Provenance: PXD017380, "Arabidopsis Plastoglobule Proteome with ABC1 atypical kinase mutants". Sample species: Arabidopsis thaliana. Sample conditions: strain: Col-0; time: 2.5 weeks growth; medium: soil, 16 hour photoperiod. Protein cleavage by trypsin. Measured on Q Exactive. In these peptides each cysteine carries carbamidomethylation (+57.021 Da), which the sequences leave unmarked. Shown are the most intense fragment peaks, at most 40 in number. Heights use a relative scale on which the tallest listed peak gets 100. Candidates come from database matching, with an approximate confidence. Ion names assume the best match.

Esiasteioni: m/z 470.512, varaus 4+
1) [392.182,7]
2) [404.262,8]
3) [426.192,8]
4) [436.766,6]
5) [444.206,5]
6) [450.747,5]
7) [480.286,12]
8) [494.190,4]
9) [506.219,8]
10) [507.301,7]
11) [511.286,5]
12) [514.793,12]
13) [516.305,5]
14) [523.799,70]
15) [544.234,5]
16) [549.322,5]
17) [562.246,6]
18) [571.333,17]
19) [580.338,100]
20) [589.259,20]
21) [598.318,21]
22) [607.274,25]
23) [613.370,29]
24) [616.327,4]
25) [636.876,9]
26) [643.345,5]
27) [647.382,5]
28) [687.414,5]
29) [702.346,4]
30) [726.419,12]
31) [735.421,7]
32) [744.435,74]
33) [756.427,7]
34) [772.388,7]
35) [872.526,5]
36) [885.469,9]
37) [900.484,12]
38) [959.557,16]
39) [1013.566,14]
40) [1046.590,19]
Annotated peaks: 647.382 y5; 744.435 y6; 872.526 y7; 436.766 y7++; 959.557 y8; 480.286 y8++; 1046.590 y9; 523.799 y9++; 580.338 y10++; 636.876 y11++; 687.414 y12++; 392.182 b3; 506.219 b4; 607.274 b5; 726.419 y6-H2O; 514.793 y9-H2O++; 571.333 y10-H2O++; 735.421 y13-H2O++; 589.259 b5-H2O; 702.346 b6-H2O; 598.318 int PKDEK
Proposed peptide: YDLNTIISSKPKDEKK (confidence 0.99)
Modified residues: none
Intensity explained: 75%
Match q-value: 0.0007
Observed mass: 1878.019 Da
Residues the ladder does not order: Y1-L3, K12-K16